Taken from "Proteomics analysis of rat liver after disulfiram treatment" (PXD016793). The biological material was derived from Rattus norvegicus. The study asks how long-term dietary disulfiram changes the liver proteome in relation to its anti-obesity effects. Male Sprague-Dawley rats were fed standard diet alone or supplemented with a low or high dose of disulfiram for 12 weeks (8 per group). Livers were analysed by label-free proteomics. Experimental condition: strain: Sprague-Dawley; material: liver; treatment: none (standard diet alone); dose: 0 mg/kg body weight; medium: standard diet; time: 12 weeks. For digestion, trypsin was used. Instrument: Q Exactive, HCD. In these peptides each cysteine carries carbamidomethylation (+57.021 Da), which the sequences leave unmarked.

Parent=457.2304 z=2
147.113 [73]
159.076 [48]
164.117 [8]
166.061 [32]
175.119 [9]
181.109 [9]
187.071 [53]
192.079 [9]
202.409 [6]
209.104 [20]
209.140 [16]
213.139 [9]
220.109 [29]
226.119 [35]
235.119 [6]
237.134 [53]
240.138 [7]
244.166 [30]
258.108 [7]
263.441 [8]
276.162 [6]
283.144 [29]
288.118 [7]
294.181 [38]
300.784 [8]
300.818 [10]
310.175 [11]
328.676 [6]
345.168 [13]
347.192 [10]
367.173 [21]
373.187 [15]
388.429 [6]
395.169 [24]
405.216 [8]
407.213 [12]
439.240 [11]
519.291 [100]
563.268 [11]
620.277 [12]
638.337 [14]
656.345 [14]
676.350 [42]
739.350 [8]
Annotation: y1 at 147.113, y2 at 294.181, y4 at 519.291, y5 at 656.345, y5^2 at 328.676, b2 at 187.071, b3 at 258.108, b4 at 395.169, b6 at 620.277, y3-17 at 405.216, a2 at 159.076, a4 at 367.173, int. AH-28 at 181.109, int. AH at 209.104, int. PQ at 226.119, int. HP at 235.119, int. PQF at 373.187
Sequence: DAAHPQFK
Confidence: probable, 95%
Elemental formula: C41H60N12O12; Theoretical neutral mass: 912.4454 Da; Mass error: +1.0 ppm; Backbone bonds with an ion: 5 of 7; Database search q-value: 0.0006; Observed mass: 912.446 Da